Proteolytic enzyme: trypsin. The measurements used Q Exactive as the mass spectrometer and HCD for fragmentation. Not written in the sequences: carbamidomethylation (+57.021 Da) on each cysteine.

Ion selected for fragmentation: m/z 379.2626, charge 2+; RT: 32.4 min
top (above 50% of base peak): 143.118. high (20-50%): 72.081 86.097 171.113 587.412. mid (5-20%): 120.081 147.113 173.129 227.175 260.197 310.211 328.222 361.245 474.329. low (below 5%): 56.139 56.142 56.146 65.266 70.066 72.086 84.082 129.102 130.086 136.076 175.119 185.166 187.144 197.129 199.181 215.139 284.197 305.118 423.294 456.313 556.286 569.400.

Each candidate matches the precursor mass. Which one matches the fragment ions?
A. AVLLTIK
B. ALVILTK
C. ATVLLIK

A

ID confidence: almost certain
Labelled peaks: 72.081 (V immonium), 84.082 (K-NH3 immonium), 86.097 (L/I immonium), 129.102 (y(1)-H2O), 130.086 (y(1)-NH3), 143.118 (a(2)), 147.113 (y(1)), 171.113 (b(2)), 187.144 (int(LT-CO)), 197.129 (int(LT-H2O)), 199.181 (int(LL-CO)), 215.139 (int(LT)), 227.175 (int(LL)), 260.197 (y(2)), 284.197 (b(3)), 310.211 (int(LLT-H2O)), 328.222 (int(LLT)), 361.245 (y(3)), 456.313 (y(4)-H2O), 474.329 (y(4)), 569.400 (y(5)-H2O), 587.412 (y(5))